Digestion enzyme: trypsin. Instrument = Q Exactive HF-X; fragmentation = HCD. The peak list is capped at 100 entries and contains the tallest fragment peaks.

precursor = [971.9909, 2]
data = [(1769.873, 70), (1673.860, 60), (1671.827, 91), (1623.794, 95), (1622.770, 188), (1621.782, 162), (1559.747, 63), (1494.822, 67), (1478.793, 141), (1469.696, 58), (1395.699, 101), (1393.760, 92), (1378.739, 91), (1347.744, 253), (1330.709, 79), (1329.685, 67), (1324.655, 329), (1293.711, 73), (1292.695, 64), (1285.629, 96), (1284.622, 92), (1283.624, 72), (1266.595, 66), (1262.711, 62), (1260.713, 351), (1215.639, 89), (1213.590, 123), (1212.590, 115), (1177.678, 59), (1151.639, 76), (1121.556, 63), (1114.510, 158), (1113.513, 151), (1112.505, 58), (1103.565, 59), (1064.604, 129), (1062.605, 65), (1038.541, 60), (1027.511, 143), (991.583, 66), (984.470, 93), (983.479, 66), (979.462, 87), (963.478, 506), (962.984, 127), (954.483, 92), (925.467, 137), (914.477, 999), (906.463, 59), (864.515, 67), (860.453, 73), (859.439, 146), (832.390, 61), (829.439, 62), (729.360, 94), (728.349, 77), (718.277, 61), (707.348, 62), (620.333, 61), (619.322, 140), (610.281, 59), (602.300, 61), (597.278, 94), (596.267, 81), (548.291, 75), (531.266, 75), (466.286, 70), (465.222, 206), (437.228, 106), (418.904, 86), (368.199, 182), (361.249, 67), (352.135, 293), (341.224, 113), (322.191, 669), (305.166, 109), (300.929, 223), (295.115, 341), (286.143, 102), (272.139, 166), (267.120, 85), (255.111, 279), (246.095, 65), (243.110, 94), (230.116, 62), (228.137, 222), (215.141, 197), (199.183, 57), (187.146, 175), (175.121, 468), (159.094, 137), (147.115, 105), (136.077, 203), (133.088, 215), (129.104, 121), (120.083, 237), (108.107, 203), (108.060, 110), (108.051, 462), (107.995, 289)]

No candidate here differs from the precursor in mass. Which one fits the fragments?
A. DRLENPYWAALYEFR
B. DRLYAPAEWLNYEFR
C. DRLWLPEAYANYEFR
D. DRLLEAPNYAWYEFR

DRLYAPAEWLNYEFR, candidate B. Matched b and y ions stand at 6 for A, 12 for B, 8 for C and 6 for D.

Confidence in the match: 99%
Ions assigned:
mz,ion
120.083,imm F
136.077,imm Y
159.094,imm W
175.121,y1
255.111,b2-NH3
272.139,b2
305.166,y2-NH3
322.191,y2
368.199,b3-NH3
531.266,b4-NH3
548.291,b4
597.278,y4-NH3
602.300,b5-NH3
619.322,b5
728.349,y5
914.477,y14²⁺
962.984,p-H2O²⁺
963.478,p-NH3²⁺
1027.511,y7
1215.639,b10
1324.655,y10
1329.685,b11
1395.699,y11
1621.782,b13
1671.827,y13